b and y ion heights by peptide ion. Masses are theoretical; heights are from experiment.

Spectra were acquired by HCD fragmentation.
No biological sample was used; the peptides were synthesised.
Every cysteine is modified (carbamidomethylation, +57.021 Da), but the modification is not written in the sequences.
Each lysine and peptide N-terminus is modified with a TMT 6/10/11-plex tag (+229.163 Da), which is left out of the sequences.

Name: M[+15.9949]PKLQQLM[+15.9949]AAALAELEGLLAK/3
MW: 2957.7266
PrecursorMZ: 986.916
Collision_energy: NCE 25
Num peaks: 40
376.276 61 y1
377.206 7 b1
447.313 86 y2
536.833 2 b5^2
551.339 1 y8^2
560.397 58 y3
600.862 3 b6^2
643.400 2 y10^2
657.404 8 b7^2
673.481 20 y4
730.502 73 y5
730.922 11 b8^2
766.441 14 b9^2
801.959 33 b10^2
823.473 2 y14^2
837.478 53 b11^2
859.545 52 y6
880.016 3 y15^2
894.020 67 b12^2
929.538 58 b13^2
944.600 13 b4
972.629 30 y7
994.060 62 b14^2
1050.602 67 b15^2
1072.659 2 b5
1101.672 37 y8
1115.123 100 b16^2
1143.634 42 b17^2
1172.709 41 y9
1200.176 76 b18^2
1243.245 2 y19^2
1256.718 86 b19^2
1285.793 18 y10
1291.771 14 y20^2
1292.236 72 b20^2
1313.802 2 b7
1356.830 16 y11
1427.867 5 y12
1498.904 4 y13
1645.940 2 y14

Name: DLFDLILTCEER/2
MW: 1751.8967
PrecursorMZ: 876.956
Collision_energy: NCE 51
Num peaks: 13
175.119 38 y1
304.162 21 y2
345.197 89 b1
433.204 3 y3
458.281 24 b2
593.235 2 y4
605.350 12 b3
694.282 2 y5
720.377 100 b4
807.367 2 y6
833.461 13 b5
946.545 2 b6
1033.535 2 y8

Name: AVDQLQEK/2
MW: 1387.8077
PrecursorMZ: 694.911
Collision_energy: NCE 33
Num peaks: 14
301.207 35 b1
376.276 47 y1
400.276 27 b2
505.318 19 y2
515.303 100 b3
633.377 29 y3
643.361 24 b4
746.461 10 y4
756.445 28 b5
874.520 46 y5
884.504 23 b6
989.547 36 y6
1013.547 24 b7
1088.615 32 y7